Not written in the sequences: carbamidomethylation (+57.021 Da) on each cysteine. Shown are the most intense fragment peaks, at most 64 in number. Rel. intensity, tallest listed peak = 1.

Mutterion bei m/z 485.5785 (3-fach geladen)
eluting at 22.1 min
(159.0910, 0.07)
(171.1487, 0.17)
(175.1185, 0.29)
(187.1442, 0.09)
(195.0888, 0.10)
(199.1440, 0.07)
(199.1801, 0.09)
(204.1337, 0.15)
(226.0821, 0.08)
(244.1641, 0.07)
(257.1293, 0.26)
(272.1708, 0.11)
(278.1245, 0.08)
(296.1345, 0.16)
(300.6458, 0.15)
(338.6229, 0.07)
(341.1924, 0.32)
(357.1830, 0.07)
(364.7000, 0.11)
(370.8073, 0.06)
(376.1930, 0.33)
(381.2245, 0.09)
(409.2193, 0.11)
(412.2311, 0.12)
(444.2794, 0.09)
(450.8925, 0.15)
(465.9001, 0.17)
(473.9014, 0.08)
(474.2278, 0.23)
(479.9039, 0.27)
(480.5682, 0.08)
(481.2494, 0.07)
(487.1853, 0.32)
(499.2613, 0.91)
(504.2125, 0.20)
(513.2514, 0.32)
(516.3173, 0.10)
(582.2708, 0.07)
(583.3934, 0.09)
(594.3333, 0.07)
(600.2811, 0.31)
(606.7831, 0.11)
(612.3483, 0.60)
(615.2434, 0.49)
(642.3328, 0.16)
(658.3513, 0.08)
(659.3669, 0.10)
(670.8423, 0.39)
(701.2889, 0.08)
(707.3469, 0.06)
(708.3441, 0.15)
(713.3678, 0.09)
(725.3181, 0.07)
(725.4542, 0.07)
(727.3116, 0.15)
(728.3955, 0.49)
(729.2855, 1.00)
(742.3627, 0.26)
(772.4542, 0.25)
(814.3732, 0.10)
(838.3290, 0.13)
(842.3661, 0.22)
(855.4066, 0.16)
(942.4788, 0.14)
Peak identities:
175.1185: y1
376.1930: y3
513.2514: y4
257.1293: y4++
600.2811: y5
300.6458: y5++
713.3678: y6
357.1830: y6++
642.3328: y10++
670.8423: y11++
742.3627: b6
942.4788: b8
582.2708: y5-H2O
479.9039: precursor-NH3+++
159.0910: imm(W)
Top candidate: NGWRVELSHNSR [99%]
Modified residues: none; Elemental formula: C61H95N23O19; Precursor mass error: -2.6 ppm; Bond coverage: 7 of 11; Observed mass: 1453.714 Da

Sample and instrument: The sample comes from Nicotiana benthamiana. Experimental condition: material: leaf; treatment: AZD-8055 (TOR inhibitor); dose: 10 µM. The enzyme used for digestion was trypsin. These are HCD spectra acquired on Q Exactive.